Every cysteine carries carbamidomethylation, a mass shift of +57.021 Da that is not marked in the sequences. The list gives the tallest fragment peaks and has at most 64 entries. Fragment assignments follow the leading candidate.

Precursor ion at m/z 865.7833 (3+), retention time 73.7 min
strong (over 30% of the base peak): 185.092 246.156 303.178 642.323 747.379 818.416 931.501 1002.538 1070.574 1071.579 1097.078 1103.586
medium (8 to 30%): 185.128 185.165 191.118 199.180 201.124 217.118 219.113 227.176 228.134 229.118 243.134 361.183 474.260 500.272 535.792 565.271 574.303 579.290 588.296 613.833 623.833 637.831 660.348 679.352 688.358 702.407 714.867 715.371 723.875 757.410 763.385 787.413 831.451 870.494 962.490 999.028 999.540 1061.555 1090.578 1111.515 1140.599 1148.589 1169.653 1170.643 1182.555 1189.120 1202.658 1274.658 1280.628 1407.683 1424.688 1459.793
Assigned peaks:
246.156,y2 +AR
361.183,y3 +D
660.348,y5 +WL
747.379,y6 +S
818.416,y7 +A
931.501,y8 +L
1002.538,y9 +A
1103.586,y10 +T
1202.658,y11 +V
1459.793,y14 +GSL
1097.078,y21²⁺
1140.599,y22²⁺ +S
1189.120,y23²⁺ +P
219.113,b2 +FA
787.413,y15-NH3²⁺
191.118,a2
185.092,int PS
185.128,int AL
201.124,int SL
229.118,int LD
Rank 1: FAPSPTGPLHMGSLVTALASWLDAR (99%)
Chemical formula: C118H183N31O33S
Calculated monoisotopic mass: 2594.3315 Da
Intensity explained: 50%
Backbone bonds with an ion: 13 of 24
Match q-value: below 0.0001
Protein match: Glutamyl-Q tRNA(Asp) synthetase (gltX2, Q0K876)
Measured neutral mass: 2594.328 Da

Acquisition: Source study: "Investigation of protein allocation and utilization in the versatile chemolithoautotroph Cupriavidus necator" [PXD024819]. Sample species: Cupriavidus necator H16. Proteins were subjected to digestion with trypsin. Spectra were recorded on Q Exactive HF using HCD fragmentation.